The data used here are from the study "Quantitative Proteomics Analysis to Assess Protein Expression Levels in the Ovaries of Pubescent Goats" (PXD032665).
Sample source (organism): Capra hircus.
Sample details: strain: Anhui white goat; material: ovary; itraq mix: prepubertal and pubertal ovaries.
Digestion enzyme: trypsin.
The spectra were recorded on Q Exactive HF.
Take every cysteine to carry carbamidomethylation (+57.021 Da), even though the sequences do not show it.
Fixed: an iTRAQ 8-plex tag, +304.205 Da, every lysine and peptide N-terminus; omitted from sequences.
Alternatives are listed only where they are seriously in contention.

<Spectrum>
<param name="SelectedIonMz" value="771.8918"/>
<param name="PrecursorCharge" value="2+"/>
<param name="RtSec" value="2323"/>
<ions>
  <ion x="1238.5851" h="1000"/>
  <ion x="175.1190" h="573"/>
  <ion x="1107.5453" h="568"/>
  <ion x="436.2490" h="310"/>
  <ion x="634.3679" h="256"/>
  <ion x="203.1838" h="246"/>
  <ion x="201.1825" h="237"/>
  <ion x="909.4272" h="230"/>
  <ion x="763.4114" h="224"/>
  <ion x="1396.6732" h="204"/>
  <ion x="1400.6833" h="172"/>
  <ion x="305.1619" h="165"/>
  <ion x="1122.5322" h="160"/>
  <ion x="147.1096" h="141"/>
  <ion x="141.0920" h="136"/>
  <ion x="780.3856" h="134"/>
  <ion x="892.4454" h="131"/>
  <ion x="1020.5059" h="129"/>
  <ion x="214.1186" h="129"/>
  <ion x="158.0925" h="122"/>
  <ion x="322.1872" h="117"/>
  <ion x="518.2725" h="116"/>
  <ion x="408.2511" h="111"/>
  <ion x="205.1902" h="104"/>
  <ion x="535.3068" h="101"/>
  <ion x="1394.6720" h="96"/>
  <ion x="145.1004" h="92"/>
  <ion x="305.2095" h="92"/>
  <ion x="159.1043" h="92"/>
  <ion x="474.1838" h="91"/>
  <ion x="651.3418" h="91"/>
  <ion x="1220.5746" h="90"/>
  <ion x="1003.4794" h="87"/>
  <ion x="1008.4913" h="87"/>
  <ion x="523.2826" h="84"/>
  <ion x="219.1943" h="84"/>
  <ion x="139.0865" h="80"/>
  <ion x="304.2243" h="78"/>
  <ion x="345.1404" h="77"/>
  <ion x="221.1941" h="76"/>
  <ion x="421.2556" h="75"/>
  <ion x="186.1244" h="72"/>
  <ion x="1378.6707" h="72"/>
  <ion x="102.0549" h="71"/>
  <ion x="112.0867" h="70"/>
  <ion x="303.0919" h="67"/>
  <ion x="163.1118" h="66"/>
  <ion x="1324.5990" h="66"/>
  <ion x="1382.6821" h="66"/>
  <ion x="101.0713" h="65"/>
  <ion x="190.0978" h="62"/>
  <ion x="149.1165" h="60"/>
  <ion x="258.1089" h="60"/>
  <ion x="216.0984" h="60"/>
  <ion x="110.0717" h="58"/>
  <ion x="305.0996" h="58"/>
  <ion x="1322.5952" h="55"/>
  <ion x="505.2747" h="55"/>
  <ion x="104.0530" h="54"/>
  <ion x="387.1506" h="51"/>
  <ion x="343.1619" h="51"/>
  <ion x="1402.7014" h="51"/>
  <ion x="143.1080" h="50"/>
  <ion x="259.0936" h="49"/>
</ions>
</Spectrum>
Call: MSQEEVNVFR (prob. 0.99)
Mods: only the fixed ones | Formula: C59[13C]7H107N18[15N]O21S | Calculated mass: 1541.7815 Da | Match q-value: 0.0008 | Measured neutral mass: 1541.769 Da
Identified fragments: Q immonium = 101.0713, E immonium = 102.0549, M immonium = 104.0530, R-NH3 immonium = 112.0867, y1-NH3 = 158.0925, y1 = 175.1190, int(VN-CO) = 186.1244, int(VN) = 214.1186, int(SQ) = 216.0984, int(QE) = 258.1089, int(EE) = 259.0936, y2-NH3 = 305.1619, whole tag = 305.2095, y2 = 322.1872, int(EVN) = 343.1619, int(SQE) = 345.1404, int(QEE) = 387.1506, a1 = 408.2511, y3 = 421.2556, b1 = 436.2490, int(SQEE) = 474.1838, b2-H2O = 505.2747, y4-NH3 = 518.2725, b2 = 523.2826, y4 = 535.3068, y5 = 634.3679, b3 = 651.3418, y6 = 763.4114, b4 = 780.3856, y7 = 892.4454, b5 = 909.4272, y8-NH3 = 1003.4794, b6 = 1008.4913, y8 = 1020.5059, y9 = 1107.5453, b7 = 1122.5322